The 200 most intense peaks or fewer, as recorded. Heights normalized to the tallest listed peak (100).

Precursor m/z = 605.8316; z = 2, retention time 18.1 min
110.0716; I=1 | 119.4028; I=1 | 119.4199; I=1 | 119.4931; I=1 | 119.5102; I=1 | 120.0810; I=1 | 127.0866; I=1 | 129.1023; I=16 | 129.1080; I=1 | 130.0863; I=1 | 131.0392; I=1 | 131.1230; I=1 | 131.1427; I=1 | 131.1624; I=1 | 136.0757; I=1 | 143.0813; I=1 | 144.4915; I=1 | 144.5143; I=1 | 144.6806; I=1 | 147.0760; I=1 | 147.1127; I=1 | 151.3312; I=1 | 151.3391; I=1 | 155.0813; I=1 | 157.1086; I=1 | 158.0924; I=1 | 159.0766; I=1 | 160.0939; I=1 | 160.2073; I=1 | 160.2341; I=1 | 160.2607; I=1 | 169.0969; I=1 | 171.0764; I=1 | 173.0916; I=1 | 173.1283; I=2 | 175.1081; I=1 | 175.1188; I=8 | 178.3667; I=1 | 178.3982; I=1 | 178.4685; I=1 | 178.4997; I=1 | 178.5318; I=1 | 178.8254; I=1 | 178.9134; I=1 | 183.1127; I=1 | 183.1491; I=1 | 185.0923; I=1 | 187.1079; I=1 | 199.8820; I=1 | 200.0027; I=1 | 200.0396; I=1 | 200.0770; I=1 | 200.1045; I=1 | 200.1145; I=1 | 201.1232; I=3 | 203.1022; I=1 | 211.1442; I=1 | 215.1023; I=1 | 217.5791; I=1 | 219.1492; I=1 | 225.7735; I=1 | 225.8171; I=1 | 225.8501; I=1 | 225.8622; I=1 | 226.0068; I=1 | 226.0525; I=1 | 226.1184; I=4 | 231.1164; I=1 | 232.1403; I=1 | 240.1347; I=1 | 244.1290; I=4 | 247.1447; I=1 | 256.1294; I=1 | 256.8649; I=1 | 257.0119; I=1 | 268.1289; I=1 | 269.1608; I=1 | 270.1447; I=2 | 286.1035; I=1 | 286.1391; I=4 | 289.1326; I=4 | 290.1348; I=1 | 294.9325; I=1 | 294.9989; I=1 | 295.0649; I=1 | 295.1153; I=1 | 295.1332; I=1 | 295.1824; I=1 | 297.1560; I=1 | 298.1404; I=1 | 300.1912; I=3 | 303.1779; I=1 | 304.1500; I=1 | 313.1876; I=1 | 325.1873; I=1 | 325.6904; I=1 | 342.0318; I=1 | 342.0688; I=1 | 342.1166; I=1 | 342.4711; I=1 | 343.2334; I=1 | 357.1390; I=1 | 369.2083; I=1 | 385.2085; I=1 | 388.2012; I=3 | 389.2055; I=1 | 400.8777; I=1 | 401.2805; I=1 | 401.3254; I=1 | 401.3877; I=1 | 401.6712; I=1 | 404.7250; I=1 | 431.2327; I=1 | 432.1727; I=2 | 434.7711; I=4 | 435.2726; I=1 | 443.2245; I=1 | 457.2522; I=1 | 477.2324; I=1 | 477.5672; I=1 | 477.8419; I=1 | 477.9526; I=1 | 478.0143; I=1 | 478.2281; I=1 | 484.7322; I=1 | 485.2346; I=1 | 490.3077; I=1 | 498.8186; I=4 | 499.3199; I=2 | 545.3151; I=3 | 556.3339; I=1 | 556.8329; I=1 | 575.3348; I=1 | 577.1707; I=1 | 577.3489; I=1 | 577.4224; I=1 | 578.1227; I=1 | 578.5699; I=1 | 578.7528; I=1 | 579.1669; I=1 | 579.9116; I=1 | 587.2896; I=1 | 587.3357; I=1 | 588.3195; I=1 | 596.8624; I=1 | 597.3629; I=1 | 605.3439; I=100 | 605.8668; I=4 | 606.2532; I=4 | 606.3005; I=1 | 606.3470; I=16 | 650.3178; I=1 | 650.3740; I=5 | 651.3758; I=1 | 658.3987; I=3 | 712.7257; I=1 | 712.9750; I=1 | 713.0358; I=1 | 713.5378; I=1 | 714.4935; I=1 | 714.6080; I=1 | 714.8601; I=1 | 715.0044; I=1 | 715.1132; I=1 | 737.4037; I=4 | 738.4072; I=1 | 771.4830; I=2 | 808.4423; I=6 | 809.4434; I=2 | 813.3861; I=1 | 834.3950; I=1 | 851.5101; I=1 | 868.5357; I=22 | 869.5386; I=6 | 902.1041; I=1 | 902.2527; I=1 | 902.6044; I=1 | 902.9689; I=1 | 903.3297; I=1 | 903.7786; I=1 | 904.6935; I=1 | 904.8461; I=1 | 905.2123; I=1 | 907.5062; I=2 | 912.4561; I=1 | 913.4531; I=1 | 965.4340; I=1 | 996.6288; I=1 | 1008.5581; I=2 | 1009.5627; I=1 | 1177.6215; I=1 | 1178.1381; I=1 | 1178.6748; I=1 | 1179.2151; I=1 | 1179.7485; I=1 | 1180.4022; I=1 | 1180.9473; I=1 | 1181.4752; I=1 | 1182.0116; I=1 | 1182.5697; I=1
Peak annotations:
y1 +R	175.1188
y6	650.3740
y6^2	325.6904
y7 +S	737.4037
y7^2	369.2083
y8 +A	808.4423
y8^2	404.7250
y9 +V	907.5062
y10 +T	1008.5581
b2 +TT	203.1022
b3 +T	304.1500
y1-H2O	157.1086
y1-NH3	158.0924
b2-H2O	185.0923
b3-H2O	286.1391
b4-H2O	385.2085
a2	175.1081
internal-PAA	240.1347
internal-ASP	256.1294
H immonium	110.0716
y6+i	651.3758
y7+i	738.4072
y8+i	809.4434
y10+i	1009.5627
Rank 1: TTTVASPAAHVR
Confidence: confident
Chemical formula: C51H87N17O17; Calculated monoisotopic mass: 1209.6466 Da; Cleavages seen: 6 of 11; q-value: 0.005; Protein's organism: Phaffia rhodozyma; Precursor neutral mass: 1209.649 Da; Order taken from the database: P7-V11

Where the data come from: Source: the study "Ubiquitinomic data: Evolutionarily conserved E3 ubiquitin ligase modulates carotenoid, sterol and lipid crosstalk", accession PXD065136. Organism(s): Phaffia rhodozyma. Sample details: strain: CBS 6938; material: cells; time: 12 h culture; extract: K-ε-GG ubiquitin remnant peptide enrichment. Enzymatic digestion was performed using trypsin. Tandem mass spectra were obtained on Q Exactive HF-X by means of HCD fragmentation.